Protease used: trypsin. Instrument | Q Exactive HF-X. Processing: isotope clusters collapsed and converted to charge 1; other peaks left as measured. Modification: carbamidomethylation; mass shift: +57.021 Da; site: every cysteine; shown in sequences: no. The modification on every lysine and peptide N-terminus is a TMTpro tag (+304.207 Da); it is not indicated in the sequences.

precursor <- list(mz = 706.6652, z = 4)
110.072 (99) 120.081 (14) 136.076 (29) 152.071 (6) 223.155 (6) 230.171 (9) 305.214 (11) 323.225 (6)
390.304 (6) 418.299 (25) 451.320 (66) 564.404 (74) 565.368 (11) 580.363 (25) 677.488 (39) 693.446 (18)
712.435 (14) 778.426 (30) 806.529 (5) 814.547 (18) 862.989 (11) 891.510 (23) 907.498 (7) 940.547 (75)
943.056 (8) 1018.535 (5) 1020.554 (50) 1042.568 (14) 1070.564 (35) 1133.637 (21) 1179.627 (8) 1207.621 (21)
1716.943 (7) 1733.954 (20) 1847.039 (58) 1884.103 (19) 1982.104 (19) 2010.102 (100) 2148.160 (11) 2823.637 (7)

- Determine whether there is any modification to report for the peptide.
  Modifications to report: none.

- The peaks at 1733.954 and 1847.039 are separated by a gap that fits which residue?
  The spacing comes out at 113.085. That corresponds to leucine or isoleucine (L/I), residue mass 113.084.

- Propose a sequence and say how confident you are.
  IFFIDPNERPVTLYHLLK [99%]

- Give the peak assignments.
  y1+ +K 451.320, y2+ +L 564.404, y3+ +L 677.488, y4+ +H 814.547, y13+ 1884.103, b1+ +I 418.299, b2+ +F 565.368, b3+ +F 712.435, b5+ +ID 940.547, b12+ 1733.954, b13+ +L 1847.039, b14+ +Y 2010.102, y14-NH3+ 1982.104, b7-H2O+ 1133.637, b12-NH3+ 1716.943, a1+ 390.304, precursor+ 2823.637, imm. H 110.072, imm. F 120.081, imm. Y 136.076, intact tag 305.214

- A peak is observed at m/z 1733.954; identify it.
  The peak at m/z 1733.954 is assigned to b12+, which represents the first 12 residues (IFFIDPNERPVT), charge 1+.

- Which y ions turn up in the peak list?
  y1, y2, y3, y4 and y13.

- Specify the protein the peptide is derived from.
  YEATS domain-containing protein 4 (YEATS4, A0A9F2QU15), residues 102 to 119.

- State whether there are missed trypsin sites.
  No missed sites.